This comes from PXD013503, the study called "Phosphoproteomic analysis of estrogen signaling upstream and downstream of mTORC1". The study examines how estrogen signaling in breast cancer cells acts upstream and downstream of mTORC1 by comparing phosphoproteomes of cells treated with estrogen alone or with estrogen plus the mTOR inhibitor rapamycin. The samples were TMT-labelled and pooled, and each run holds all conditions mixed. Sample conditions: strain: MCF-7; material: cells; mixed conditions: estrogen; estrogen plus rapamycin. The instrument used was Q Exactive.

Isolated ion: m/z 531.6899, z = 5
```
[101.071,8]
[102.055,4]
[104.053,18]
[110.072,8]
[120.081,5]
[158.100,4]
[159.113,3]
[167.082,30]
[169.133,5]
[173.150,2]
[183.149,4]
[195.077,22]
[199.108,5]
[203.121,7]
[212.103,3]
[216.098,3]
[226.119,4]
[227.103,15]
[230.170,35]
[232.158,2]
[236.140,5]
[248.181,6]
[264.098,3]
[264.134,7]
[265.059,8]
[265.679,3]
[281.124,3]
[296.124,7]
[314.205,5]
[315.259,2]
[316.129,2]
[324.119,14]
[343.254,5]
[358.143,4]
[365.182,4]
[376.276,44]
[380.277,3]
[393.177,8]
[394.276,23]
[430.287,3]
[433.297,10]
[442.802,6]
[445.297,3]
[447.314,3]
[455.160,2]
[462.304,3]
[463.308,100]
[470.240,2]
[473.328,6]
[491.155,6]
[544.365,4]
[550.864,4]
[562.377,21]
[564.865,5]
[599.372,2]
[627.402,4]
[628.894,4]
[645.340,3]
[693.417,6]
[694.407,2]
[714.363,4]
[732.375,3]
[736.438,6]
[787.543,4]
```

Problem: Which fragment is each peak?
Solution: 376.276 (y1 +K[TMT6plex]), 463.308 (y2 +S), 232.158 (y2^2), 562.377 (y3 +V), 693.417 (y4 +M), 343.254 (b1 +[TMT6plex]-L), 430.287 (b2 +S), 787.543 (b3 +K[TMT6plex]), 394.276 (b3^2), 442.802 (b4^2 +P), 564.865 (b6^2 +PF), 628.894 (b7^2 +Q), 736.438 (b9^2 +TN), 445.297 (y2-18), 544.365 (y3-18), 315.259 (a1), 199.108 (int(PE-28)), 212.103 (int(NP)), 216.098 (int(TN)), 227.103 (int(PE)), 265.059 (int(PS[Phospho])), 358.143 (int(PEM)), 470.240 (int(PPFQ)), 491.155 (int(PS[Phospho]PE)), 101.071 (immonium Q), 102.055 (immonium E), 104.053 (immonium M), 120.081 (immonium F), 230.170 (tag ion)

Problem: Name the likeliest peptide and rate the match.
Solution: [TMT6plex]-LSK[TMT6plex]PPFQTNPS[Phospho]PEMVSK[TMT6plex] (0.95)

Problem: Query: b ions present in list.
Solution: b1, b2, b3, b4, b6, b7 and b9.